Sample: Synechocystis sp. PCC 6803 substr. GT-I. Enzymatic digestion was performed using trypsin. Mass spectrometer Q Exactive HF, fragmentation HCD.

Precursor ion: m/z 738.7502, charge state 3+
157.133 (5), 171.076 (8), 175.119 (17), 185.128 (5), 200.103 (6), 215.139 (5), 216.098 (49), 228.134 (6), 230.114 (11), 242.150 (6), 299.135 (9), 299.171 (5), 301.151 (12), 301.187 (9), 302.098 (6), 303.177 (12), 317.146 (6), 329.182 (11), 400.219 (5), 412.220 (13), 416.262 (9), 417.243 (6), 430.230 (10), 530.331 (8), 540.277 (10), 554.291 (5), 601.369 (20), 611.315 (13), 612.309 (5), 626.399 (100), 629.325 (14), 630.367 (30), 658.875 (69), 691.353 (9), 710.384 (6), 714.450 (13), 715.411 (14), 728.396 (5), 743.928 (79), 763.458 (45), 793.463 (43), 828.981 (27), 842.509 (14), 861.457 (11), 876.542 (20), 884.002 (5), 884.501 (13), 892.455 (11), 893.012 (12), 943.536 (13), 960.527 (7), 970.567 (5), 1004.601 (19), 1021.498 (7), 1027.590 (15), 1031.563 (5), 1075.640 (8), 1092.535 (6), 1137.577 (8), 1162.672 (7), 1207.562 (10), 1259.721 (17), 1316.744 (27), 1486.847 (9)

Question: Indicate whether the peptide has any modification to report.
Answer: No.

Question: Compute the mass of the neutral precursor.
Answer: 2213.229 Da, the result of (m/z minus 1.00728) times 3.

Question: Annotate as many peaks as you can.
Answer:
y5 626.399
y14++ 743.928
y12++ 658.875
b3 216.098
y6 763.458
y15++ 793.463
y11++ 630.367
y16++ 828.981
y12 1316.744
y7 876.542
y8 1004.601
y1 175.119
y11 1259.721
b7 629.325
y13++ 715.411
y17-NH3++ 884.501
b7-H2O 611.315
y18++ 943.536
b5-H2O 412.220
y2 303.177
int TQA 301.151
y17++ 893.012
int TQ 230.114
b4 329.182
b5 430.230
b6-H2O 540.277
y14 1486.847
a4 301.187
y3 416.262
y9 1075.640
y10 1162.672
int AVG 228.134
int QL 242.150
b8-H2O 710.384
int QA 200.103
int TQAV 400.219
int AL-CO 157.133
y17-H2O++ 884.002
int LT 215.139
int AL 185.128
b8 728.396
int QAV 299.171

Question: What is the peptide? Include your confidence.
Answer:
* SGALTQAVGLGPSAQLHPIIQR (high)

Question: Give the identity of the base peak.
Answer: Peak m/z 626.399 -> y5: the last 5 residues (PIIQR), charge 1+.

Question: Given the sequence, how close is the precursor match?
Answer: With a calculated m/z of 738.7500, the error comes to +0.3 ppm.

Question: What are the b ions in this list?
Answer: b3, b4, b5, b7 and b8.